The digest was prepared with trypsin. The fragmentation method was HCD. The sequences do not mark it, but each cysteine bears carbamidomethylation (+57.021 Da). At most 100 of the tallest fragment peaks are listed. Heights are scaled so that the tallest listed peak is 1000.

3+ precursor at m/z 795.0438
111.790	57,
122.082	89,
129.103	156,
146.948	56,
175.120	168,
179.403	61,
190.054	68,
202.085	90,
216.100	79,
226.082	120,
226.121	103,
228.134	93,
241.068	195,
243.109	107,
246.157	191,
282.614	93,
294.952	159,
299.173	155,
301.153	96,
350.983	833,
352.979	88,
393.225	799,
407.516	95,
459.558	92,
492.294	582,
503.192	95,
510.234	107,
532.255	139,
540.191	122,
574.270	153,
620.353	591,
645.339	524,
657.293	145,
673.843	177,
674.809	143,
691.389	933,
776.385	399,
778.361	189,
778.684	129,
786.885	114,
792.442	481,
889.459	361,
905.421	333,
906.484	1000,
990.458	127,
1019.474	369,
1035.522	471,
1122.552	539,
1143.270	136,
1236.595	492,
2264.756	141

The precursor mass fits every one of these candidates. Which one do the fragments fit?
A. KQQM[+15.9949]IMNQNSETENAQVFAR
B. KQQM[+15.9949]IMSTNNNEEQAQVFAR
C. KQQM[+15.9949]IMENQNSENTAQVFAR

Answer: C
Totals of matched b and y ions: 11 for A, 9 for B and 19 for C.

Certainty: 99%
Peak identities:
175.120 y1
216.100 internal NT
228.134 internal QV
243.109 internal NQ
246.157 y2
299.173 internal AQV
301.153 internal TAQ
393.225 y3
492.294 y4
503.192 internal MENQ
510.234 b8^2
532.255 b4
574.270 b9^2
620.353 y5
645.339 b5
674.809 b11^2
691.389 y6
776.385 b6
792.442 y7
889.459 y8-NH3
905.421 b7
906.484 y8
1019.474 b8
1035.522 y9
1122.552 y10
1236.595 y11